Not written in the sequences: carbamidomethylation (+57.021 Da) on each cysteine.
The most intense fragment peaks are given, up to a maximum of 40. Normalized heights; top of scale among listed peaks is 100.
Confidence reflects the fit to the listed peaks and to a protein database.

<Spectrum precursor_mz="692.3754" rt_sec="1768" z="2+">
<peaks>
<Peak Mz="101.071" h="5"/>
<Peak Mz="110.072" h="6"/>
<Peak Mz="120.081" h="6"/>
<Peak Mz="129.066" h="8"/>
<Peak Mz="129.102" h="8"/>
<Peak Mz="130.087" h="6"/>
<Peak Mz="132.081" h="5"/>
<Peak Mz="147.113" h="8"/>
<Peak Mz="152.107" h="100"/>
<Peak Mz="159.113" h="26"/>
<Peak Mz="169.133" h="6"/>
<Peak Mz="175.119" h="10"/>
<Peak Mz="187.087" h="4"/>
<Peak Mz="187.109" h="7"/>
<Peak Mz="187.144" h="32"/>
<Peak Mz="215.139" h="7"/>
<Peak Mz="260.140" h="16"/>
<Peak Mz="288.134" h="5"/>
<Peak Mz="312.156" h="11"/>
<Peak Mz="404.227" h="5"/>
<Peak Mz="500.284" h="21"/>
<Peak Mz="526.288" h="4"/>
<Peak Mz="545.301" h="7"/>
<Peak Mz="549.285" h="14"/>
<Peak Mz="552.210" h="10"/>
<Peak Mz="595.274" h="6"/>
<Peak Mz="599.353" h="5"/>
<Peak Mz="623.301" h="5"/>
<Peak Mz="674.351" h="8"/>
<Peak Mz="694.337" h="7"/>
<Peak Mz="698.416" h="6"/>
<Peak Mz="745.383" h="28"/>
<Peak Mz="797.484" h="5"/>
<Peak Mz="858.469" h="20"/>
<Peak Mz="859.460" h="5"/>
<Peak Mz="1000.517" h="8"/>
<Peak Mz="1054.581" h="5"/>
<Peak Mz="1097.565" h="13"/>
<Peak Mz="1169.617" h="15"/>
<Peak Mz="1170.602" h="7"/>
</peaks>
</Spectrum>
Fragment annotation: 175.119 y1 +R, 545.301 y4 +LQE, 674.351 y5 +E, 745.383 y6 +A, 858.469 y7 +L, 1054.581 y8 +K[Crotonyl], 1169.617 y9 +D, 215.139 b2 +TI, 526.288 b4 +DK[Crotonyl], 312.156 b3-H2O, 187.144 a2, 101.071 Q immonium
Candidate peptides:
#1 TIDK[Crotonyl]LAELQER [99%]
Theoretical neutral mass: 1382.7405 Da
Intensity explained: 32%
Backbone bonds with an ion: 7 of 10
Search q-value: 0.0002
Organism: Escherichia coli
Neutral mass: 1382.736 Da
Order taken from the database: T1-I2, L8-E10

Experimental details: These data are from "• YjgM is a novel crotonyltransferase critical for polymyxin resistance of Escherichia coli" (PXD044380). The sample is from Escherichia coli. Conditions of this sample: material: whole-cell protein; genotype: wild type; extract: crotonyl-lysine peptide enrichment. Peptides were produced with trypsin as the protease. Spectra were recorded on Q Exactive using HCD fragmentation.